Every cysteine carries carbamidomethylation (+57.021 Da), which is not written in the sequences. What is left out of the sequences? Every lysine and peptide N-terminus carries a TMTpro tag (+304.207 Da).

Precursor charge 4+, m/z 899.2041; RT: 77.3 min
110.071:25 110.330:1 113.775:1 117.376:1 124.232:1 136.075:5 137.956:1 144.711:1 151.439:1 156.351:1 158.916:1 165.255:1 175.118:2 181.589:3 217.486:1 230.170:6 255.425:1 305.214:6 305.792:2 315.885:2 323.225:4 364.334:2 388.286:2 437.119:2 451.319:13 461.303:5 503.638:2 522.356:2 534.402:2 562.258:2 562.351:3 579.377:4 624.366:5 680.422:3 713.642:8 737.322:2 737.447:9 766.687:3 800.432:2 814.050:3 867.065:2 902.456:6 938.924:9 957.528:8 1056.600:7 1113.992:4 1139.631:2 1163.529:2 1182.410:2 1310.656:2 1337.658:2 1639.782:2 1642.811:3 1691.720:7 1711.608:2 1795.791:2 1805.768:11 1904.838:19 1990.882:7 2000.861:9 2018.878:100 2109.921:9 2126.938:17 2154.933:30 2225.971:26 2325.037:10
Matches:
  GVYYDENCDRDNVNHAVLVVGYGTQK, probability 99%
Modifications: only the fixed ones
Theoretical neutral mass: 3592.7866 Da
Share of listed intensity explained: 59%
Bond coverage: 15 of 25
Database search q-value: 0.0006
Protein's organism: Mus musculus
Observed mass: 3592.787 Da
Residues the ladder does not order: G1-V2, Y4-D5, E6-D11, H15-A16, L18-V19, G21-Y22
Fragment ions:
m/z 451.319: y1+
m/z 579.377: y2+
m/z 680.422: y3+
m/z 737.447: y4+
m/z 957.528: y6+
m/z 1056.600: y7+
m/z 461.303: b2+
m/z 624.366: b3+
m/z 902.456: b5+
m/z 1691.720: b11+
m/z 1805.768: b12+
m/z 1904.838: b13+
m/z 2018.878: b14+
m/z 1113.992: b16++
m/z 1163.529: b17++
m/z 562.351: y2-NH3+
m/z 1337.658: y21-H2O++
m/z 2000.861: b14-H2O+
m/z 1990.882: a14+
m/z 110.071: imm(H)
m/z 136.075: imm(Y)
m/z 305.214: tag ion

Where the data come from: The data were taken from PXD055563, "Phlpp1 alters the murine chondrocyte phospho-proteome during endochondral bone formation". The specimen is from Mus musculus. Digested with trypsin. MS instrument: Orbitrap Fusion Lumos.